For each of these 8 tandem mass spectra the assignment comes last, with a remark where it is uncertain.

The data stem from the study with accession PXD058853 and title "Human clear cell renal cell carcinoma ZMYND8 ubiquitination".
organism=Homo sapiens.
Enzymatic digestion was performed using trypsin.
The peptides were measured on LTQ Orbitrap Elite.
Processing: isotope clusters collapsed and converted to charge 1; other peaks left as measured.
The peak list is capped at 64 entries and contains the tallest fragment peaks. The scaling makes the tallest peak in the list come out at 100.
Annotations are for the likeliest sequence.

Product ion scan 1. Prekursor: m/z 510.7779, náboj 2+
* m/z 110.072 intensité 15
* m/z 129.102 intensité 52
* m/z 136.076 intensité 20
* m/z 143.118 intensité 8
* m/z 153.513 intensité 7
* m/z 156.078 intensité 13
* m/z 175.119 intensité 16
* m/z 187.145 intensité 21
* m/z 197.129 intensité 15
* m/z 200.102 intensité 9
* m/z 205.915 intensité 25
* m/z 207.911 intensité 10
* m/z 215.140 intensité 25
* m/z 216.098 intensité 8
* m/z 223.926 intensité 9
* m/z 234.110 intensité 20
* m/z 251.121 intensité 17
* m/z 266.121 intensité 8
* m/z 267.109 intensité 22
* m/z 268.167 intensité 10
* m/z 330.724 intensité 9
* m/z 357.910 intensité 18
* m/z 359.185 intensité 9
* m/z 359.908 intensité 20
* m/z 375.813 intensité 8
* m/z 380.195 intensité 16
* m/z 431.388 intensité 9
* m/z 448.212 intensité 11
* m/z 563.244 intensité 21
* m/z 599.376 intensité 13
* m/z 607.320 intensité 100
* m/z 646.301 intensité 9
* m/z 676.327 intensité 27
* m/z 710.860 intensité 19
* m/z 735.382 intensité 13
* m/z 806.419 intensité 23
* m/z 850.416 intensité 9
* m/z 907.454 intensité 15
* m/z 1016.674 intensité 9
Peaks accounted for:
y1: 175.119
y5: 607.320
y6: 735.382
y7: 806.419
y8: 907.454
b2: 215.140
y6-H2O 2+: 359.185
b2-H2O: 197.129
b3-H2O: 268.167
a2: 187.145
Y immonium: 136.076
Best hit: LTAQPATYR
Match confidence: 99%

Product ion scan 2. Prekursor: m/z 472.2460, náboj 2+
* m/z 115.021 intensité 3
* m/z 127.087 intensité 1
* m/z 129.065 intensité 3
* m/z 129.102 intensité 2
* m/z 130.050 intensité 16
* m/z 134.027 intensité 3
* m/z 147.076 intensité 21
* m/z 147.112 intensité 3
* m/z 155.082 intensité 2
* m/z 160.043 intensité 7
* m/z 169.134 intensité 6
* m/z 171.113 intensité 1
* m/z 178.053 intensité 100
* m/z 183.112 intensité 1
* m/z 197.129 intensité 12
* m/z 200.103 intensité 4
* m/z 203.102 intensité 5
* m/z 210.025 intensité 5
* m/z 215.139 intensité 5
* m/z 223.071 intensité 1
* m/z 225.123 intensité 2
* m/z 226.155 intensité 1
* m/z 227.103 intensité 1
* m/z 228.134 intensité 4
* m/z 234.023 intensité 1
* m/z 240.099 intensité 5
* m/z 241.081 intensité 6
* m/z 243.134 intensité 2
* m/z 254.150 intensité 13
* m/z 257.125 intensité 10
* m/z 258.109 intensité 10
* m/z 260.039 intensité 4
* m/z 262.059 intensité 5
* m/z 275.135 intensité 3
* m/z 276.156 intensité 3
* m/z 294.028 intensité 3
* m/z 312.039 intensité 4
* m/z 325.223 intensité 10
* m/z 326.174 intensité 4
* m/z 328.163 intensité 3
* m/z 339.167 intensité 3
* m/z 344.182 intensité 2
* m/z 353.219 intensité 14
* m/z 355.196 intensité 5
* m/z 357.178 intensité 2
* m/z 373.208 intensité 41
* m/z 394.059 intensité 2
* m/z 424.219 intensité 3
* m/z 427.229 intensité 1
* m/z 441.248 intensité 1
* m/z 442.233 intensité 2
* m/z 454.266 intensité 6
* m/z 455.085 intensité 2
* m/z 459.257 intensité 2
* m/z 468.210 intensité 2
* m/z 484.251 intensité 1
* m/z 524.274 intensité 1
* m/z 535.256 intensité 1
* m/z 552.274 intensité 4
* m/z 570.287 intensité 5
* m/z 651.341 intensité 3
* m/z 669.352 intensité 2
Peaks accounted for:
y1: 147.076
y2: 275.135
b2: 243.134
b4: 442.233
b5: 570.287
b6: 669.352
y1-H2O: 129.065
y1-NH3: 130.050
y2-H2O: 257.125
y2-NH3: 258.109
y3-NH3: 357.178
y4-H2O: 484.251
b2-H2O: 225.123
b4-H2O: 424.219
b5-H2O: 552.274
b6-H2O: 651.341
a2: 215.139
Best hit: ELAQQVQQ
Match confidence: 99%

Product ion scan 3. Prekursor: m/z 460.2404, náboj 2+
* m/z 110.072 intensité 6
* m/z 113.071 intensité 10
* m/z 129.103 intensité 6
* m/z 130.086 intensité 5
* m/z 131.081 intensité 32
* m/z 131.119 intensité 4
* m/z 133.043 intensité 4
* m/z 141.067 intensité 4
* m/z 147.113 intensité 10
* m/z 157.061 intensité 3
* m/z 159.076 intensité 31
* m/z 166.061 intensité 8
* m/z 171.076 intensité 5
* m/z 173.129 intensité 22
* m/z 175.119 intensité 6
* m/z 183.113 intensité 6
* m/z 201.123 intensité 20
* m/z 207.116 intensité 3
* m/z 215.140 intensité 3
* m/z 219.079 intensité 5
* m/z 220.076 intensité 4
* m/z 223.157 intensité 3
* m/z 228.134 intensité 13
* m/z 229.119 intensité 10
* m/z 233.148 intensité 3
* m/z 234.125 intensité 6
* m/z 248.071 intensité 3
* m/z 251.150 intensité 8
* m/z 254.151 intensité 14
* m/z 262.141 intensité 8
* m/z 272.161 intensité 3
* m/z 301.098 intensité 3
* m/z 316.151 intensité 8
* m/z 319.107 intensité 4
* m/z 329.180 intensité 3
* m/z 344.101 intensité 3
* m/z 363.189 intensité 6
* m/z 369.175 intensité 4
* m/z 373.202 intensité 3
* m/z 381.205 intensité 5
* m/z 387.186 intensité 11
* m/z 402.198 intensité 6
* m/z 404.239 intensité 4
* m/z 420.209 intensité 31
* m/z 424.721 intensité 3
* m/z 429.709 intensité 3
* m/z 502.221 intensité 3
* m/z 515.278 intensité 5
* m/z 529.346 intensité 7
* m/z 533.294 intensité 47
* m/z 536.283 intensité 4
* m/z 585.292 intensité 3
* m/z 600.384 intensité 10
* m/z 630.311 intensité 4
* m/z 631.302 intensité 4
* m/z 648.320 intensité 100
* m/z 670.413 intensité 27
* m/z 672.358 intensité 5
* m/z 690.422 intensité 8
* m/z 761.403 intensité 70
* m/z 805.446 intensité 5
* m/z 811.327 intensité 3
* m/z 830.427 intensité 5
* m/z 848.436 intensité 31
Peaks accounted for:
y1: 147.113
y2: 262.141
y3: 363.189
y4: 420.209
y5: 533.294
y6: 648.320
y7: 761.403
y7 2+: 381.205
y8: 848.436
y8 2+: 424.721
b2: 159.076
b3: 272.161
b4: 387.186
y1-H2O: 129.103
y1-NH3: 130.086
y4-H2O: 402.198
y5-H2O: 515.278
y6-H2O: 630.311
y6-NH3: 631.302
y6-NH3 2+: 316.151
y8-H2O: 830.427
b2-H2O: 141.067
b3-H2O: 254.151
b4-H2O: 369.175
a2: 131.081
internal SL-CO: 173.129
internal SL-H2O: 183.113
internal SL: 201.123
internal LD: 229.119
Best hit: ASLDLGTDK
Match confidence: 99%

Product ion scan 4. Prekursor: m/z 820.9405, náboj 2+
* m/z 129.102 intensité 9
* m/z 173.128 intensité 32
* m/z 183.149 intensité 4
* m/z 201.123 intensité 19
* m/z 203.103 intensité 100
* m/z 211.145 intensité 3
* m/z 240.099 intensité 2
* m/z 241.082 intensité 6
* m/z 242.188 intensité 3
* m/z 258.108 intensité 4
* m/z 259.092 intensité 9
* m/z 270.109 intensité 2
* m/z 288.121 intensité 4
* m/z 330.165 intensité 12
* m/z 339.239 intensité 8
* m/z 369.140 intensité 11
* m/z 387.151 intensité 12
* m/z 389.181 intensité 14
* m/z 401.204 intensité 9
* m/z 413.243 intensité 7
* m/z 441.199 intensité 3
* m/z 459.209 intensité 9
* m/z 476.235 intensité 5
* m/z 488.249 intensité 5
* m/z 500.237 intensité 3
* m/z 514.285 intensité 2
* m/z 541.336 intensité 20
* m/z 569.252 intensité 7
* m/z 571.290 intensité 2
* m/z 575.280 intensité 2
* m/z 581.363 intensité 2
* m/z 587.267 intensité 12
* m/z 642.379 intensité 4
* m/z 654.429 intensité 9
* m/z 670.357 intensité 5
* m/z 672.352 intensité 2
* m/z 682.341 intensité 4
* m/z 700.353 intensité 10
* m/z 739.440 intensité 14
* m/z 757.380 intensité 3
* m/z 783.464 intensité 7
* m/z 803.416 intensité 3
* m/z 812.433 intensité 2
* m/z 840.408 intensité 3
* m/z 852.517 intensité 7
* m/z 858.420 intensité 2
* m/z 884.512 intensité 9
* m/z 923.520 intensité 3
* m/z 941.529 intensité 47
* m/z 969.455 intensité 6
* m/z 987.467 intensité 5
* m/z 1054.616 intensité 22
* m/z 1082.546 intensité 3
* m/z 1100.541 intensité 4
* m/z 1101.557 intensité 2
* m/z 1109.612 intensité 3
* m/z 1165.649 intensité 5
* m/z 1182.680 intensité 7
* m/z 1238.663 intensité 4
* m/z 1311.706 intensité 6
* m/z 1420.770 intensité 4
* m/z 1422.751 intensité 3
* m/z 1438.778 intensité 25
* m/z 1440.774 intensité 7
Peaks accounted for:
y2: 203.103
y4: 413.243
y5: 541.336
y6: 654.429
y7: 783.464
y8: 884.512
y9: 941.529
y10: 1054.616
y11: 1182.680
y12: 1311.706
y13: 1440.774
b2: 201.123
b3: 330.165
b4: 459.209
b5: 587.267
b6: 700.353
b7: 757.380
b8: 858.420
b9: 987.467
b10: 1100.541
b13: 1438.778
y9-H2O: 923.520
y11-NH3: 1165.649
y13-H2O: 1422.751
b4-H2O: 441.199
b5-H2O: 569.252
b6-H2O: 682.341
b8-H2O: 840.408
b9-H2O: 969.455
b10-H2O: 1082.546
b13-H2O: 1420.770
a2: 173.128
a6: 672.352
p-NH3 2+: 812.433
internal PI-CO: 183.149
internal PI: 211.145
internal EQ-H2O: 240.099
internal EE-H2O: 241.082
internal IK: 242.188
internal EQ: 258.108
internal EE: 259.092
internal GTE-H2O: 270.109
internal GTE: 288.121
internal IKP: 339.239
internal EEQ-H2O: 369.140
internal EEQ: 387.151
internal LGTE: 401.204
internal IEEQ: 500.237
Best hit: SIEEQLGTEIKPIPS
Match confidence: 99%

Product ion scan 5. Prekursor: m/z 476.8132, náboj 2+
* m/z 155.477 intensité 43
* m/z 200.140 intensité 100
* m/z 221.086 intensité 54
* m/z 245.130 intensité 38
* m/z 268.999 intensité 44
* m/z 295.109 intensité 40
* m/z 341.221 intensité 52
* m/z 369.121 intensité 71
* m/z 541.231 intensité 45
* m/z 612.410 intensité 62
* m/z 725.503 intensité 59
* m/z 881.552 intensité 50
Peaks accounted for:
y6: 612.410
y7: 725.503
b3: 341.221
a2: 200.140
Best hit: NLLPGLVVK
Match confidence: 60%
Could also be: other, probability 40%

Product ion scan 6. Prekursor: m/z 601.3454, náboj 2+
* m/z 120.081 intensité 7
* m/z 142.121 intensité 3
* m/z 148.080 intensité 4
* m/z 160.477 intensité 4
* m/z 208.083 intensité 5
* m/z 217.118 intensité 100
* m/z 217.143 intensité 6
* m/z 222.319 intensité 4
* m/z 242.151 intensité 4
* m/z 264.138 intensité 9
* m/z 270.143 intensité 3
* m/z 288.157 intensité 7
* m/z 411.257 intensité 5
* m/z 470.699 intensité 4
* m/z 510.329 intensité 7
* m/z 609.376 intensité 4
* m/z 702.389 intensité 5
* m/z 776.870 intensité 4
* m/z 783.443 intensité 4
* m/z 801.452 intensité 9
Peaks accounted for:
y2: 217.118
y3: 288.157
b6: 702.389
b7: 801.452
y3-H2O: 270.143
b7-H2O: 783.443
a2: 264.138
internal PISL: 411.257
internal PISLV: 510.329
Best hit: QYPISLVLAPT
Match confidence: 80%
Could also be: other, probability 20%

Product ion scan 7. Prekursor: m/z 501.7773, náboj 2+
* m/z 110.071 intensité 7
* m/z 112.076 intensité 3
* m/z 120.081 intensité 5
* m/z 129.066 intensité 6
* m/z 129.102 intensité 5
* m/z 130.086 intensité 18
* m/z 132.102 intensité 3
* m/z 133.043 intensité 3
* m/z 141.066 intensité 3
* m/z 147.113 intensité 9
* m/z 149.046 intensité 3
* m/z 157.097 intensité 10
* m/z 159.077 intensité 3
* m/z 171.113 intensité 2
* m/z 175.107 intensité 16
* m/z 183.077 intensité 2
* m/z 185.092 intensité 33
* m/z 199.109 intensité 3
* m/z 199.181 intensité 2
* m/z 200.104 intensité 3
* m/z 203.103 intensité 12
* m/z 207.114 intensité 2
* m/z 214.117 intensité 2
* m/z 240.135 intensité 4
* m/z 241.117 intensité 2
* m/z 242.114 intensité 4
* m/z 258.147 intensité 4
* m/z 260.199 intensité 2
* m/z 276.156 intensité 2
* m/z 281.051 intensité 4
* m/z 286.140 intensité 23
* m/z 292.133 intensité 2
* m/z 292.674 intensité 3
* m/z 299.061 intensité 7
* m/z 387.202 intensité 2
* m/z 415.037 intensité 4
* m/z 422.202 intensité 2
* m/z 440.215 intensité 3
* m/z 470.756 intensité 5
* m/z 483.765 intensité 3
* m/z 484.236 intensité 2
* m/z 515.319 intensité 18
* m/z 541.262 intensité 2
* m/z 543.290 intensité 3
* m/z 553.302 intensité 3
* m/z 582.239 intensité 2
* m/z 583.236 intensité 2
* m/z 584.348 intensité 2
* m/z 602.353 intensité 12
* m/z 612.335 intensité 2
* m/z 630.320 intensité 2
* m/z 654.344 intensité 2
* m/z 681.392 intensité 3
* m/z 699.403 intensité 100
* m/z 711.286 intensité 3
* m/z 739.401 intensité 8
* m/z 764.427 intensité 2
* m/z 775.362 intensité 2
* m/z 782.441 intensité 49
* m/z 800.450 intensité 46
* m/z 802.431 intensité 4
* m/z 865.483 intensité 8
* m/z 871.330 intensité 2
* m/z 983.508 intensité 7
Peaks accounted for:
y1: 147.113
y2: 260.199
y5: 515.319
y6: 602.353
y7: 699.403
y8: 800.450
b2: 203.103
y1-H2O: 129.102
y1-NH3: 130.086
y6-H2O: 584.348
y6-H2O 2+: 292.674
y7-H2O: 681.392
y8-H2O: 782.441
b2-H2O: 185.092
b3-H2O: 286.140
a2: 175.107
a3: 276.156
internal SA-H2O: 141.066
internal SA: 159.077
internal TP-CO: 171.113
internal TP: 199.109
internal PSPSA: 440.215
internal PSPSAI: 553.302
Best hit: TTTPSPSAIK
Match confidence: 99%

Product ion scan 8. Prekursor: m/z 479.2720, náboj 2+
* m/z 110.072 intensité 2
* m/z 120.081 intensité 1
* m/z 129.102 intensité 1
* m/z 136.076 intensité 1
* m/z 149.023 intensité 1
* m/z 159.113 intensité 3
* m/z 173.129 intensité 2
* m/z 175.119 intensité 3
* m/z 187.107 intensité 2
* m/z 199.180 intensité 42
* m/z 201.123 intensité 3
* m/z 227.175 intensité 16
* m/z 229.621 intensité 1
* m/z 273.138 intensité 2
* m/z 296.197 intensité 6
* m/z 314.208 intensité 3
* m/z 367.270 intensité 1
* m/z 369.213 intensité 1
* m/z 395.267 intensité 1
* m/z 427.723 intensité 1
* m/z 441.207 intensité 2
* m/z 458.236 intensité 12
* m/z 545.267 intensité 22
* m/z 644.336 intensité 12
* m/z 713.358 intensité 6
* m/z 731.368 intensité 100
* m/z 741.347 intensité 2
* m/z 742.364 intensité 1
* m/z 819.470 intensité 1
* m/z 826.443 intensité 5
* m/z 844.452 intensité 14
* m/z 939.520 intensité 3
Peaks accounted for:
y1: 175.119
y4: 458.236
y4 2+: 229.621
y5: 545.267
y5 2+: 273.138
y6: 644.336
y7: 731.368
y8: 844.452
b2: 227.175
b3: 314.208
y4-NH3: 441.207
y7-H2O: 713.358
y8-H2O: 826.443
b3-H2O: 296.197
b4-H2O: 395.267
a2: 199.180
internal SV-CO: 159.113
internal LS-CO: 173.129
internal SV: 187.107
internal LS: 201.123
Best hit: ILSVSPGER
Match confidence: 99%